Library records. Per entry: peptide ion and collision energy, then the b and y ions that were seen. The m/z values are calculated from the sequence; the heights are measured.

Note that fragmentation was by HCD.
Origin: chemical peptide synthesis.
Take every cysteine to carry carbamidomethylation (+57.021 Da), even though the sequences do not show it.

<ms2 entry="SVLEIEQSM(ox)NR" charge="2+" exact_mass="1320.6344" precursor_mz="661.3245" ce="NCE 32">
<mz>175.119 187.108 289.162 300.192 390.669 429.234 436.197 447.211 523.229 542.318 568.274 651.288 780.331 893.415 1022.457 1135.541</mz>
<intensity>70 879 70 410 30 350 70 60 330 40 30 460 999 839 519 230</intensity>
<annotation>"y1" "b2" "y2" "b3" "y6^2+" "b4" "y3" "y7^2+" "y4" "b5" "y9^2+" "y5" "y6" "y7" "y8" "y9"</annotation>
</ms2>

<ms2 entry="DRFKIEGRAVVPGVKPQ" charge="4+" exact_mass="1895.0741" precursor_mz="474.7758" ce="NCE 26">
<mz>147.076 244.129 313.187 330.695 372.224 391.556 424.579 456.930 471.293 475.937 528.314 547.299 554.335 586.830 618.857 625.367 636.365 713.402 762.936</mz>
<intensity>24 166 999 48 48 190 642 48 48 48 190 71 24 380 119 500 999 71 71</intensity>
<annotation>"y1" "y2" "y6^2+" "b5^2+" "y3" "b10^3+" "b11^3+" "b12^3+" "y4" "b13^3+" "y5" "b4" "y11^2+" "b10^2+" "y12^2+" "y6" "b11^2+" "b13^2+" "b14^2+"</annotation>
</ms2>

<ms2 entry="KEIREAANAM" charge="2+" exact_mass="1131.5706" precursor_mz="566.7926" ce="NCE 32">
<mz>150.058 221.095 328.690 335.138 364.208 371.229 399.727 456.749 492.267 527.330 656.373 727.410 762.356 798.447 875.440 912.490 983.527 1004.483</mz>
<intensity>829 509 30 50 80 60 340 869 549 70 90 200 110 569 390 999 380 450</intensity>
<annotation>"y1" "y2" "b5^2+" "y3" "b6^2+" "b3" "b7^2+" "b8^2+" "b9^2+" "b4" "b5" "b6" "y7" "b7" "y8" "b8" "b9" "y9"</annotation>
</ms2>

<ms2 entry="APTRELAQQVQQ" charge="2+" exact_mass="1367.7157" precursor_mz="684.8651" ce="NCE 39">
<mz>147.076 169.097 270.145 275.135 334.690 370.208 374.203 426.246 434.238 498.267 555.289 668.373 739.410 867.468 995.527 1094.595 1200.633 1222.654</mz>
<intensity>719 100 30 240 140 130 30 240 290 110 320 529 829 999 979 220 20 80</intensity>
<annotation>"y1" "b2" "b3" "y2" "b6^2+" "b7^2+" "y3" "b4" "b8^2+" "b9^2+" "b5" "b6" "b7" "b8" "b9" "b10" "y10" "b11"</annotation>
</ms2>

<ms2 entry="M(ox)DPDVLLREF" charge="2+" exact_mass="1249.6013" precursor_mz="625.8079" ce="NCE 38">
<mz>166.086 263.070 360.122 451.230 475.149 494.777 564.314 677.398 776.466 891.493 988.546 1103.573</mz>
<intensity>40 380 40 170 40 110 320 519 569 440 999 40</intensity>
<annotation>"y1" "b2" "b3" "y3" "b4" "y8^2+" "y4" "y5" "y6" "y7" "y8" "y9"</annotation>
</ms2>

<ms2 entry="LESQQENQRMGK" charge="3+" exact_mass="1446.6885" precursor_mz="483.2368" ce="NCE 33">
<mz>147.113 204.134 243.134 335.175 431.714 491.276 495.743 559.772 603.288 619.334 667.810 733.377 862.420 990.479</mz>
<intensity>100 130 340 80 30 90 130 80 999 40 400 200 240 310</intensity>
<annotation>"y1" "y2" "b2" "y3" "y7^2+" "y4" "y8^2+" "y9^2+" "y10^2+" "y5" "y11^2+" "y6" "y7" "y8"</annotation>
</ms2>

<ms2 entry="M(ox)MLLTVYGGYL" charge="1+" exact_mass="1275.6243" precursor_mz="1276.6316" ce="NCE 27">
<mz>279.083 392.167 505.251 572.271 606.299 705.367 868.431</mz>
<intensity>492 999 506 605 535 844 422</intensity>
<annotation>"b2" "b3" "b4" "y5" "b5" "b6" "b7"</annotation>
</ms2>